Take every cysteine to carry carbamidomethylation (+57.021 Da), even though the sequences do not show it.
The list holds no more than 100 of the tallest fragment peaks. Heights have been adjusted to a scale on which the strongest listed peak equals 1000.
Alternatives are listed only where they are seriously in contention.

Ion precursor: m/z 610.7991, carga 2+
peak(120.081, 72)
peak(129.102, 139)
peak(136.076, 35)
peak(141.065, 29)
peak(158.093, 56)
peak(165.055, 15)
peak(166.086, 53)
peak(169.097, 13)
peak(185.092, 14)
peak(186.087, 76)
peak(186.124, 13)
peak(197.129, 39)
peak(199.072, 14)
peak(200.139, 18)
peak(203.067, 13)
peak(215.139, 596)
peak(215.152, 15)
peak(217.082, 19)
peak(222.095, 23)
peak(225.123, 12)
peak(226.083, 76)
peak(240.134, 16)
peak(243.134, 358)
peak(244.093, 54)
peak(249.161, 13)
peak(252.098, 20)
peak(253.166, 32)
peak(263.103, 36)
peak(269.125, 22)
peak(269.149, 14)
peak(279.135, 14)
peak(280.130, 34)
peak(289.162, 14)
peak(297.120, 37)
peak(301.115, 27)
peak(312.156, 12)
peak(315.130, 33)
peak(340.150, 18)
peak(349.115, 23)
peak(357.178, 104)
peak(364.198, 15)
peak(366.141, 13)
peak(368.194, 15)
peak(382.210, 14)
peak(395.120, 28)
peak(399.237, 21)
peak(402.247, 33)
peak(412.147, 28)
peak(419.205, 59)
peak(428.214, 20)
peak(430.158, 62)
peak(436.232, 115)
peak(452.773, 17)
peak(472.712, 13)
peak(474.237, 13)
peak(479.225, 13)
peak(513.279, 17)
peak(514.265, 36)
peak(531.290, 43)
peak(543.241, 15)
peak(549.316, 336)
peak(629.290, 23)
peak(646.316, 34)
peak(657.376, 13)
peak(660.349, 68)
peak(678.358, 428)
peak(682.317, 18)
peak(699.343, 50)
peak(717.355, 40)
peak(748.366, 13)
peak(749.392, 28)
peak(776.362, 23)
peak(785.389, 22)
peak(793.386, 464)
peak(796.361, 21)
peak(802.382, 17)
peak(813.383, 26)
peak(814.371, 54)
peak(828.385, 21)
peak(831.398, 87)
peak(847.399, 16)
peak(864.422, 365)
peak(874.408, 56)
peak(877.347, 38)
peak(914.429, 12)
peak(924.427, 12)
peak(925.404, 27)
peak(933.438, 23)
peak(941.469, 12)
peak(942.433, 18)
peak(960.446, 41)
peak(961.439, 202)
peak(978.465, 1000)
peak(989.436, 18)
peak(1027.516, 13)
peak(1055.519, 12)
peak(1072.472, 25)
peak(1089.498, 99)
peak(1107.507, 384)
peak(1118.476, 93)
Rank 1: IENADELRNF (99%)
PTMs: none
Elemental formula: C52H81N15O19
Monoisotopic mass: 1219.5833 Da
Share of listed intensity explained: 77%
Backbone bonds with an ion: 9 of 9
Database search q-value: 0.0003
From protein: T-complex protein 1 subunit theta (cct-8, Q9N358)
Species: Caenorhabditis elegans
Assignments: y8 at 978.465 | a2 at 215.139 | y6 at 793.386 | y5 at 678.358 | y9 at 1107.507 | y7 at 864.422 | b2 at 243.134 | y4 at 549.316 | y8-NH3 at 961.439 | y3 at 436.232 | b3 at 357.178 | y9-H2O at 1089.498 | internal-NA at 186.087 | internal-EN-H2O at 226.083 | imm. F at 120.081 | y5-H2O at 660.349 | internal-ENAD at 430.158 | y3-NH3 at 419.205 | internal-NA-CO at 158.093 | internal-EN at 244.093 | y1 at 166.086 | y8-H2O at 960.446 | internal-ENA-H2O at 297.120 | internal-DELR at 514.265 | y2-NH3 at 263.103 | y2 at 280.130 | internal-ENA at 315.130 | internal-NAD at 301.115 | y6-NH3 at 776.362 | internal-ELR at 399.237 | b4 at 428.214 | b3-NH3 at 340.150 | internal-ELRN at 513.279 | y7-NH3 at 847.399 | b5 at 543.241 | a9 at 1027.516 | b8 at 941.469 | b2-H2O at 225.123 | b9 at 1055.519

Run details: Derived from Caenorhabditis elegans. Sample conditions: strain: syp-4::ha(ie29); gfp::cosa-1(meIs8); genotype: HA-tagged SYP-4, GFP-tagged COSA-1; material: meiotic nuclei from germline; time: young adult (48 hours after L1); medium: peptone-enriched nematode growth medium with E. coli OP50; treatment: bait: anti-HA antibody (SYP-4::HA); extract: anti-HA immunoprecipitation, in-gel digestion. The protease here was chymotrypsin.